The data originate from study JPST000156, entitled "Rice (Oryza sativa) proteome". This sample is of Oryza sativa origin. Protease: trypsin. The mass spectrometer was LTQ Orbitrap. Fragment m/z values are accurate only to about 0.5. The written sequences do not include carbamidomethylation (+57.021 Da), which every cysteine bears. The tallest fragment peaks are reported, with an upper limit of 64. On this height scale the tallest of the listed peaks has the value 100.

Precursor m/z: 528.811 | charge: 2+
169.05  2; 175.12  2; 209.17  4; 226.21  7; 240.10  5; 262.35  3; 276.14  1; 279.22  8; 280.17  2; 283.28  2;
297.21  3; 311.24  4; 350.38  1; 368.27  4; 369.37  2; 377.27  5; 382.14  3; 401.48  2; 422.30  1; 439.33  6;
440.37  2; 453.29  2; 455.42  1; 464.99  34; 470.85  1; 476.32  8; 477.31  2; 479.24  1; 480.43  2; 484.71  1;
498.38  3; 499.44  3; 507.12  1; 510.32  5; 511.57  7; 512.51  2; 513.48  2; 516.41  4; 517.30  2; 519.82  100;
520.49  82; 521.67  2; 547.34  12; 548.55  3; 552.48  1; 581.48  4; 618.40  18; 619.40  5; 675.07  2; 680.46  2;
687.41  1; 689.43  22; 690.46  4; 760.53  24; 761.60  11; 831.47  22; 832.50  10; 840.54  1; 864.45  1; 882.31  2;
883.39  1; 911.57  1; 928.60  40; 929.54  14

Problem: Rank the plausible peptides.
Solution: KPAAAAAVTTR
Estimated confidence: 0.99
Other contenders: none

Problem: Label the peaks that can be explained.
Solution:
175.12	y1
209.17	b2-NH3
226.21	b2
279.22	b3-H2O
297.21	b3
368.27	b4
377.27	y3
439.33	b5
440.37	b5 iso1
464.99	y10++
476.32	y4
477.31	y4 iso1
510.32	b6
519.82	prec-H2O++
547.34	y5
581.48	b7
618.40	y6
619.40	y6 iso1
680.46	b8
689.43	y7
690.46	y7 iso1
760.53	y8
761.60	y8 iso1
831.47	y9
832.50	y9 iso1
928.60	y10
929.54	y10 iso1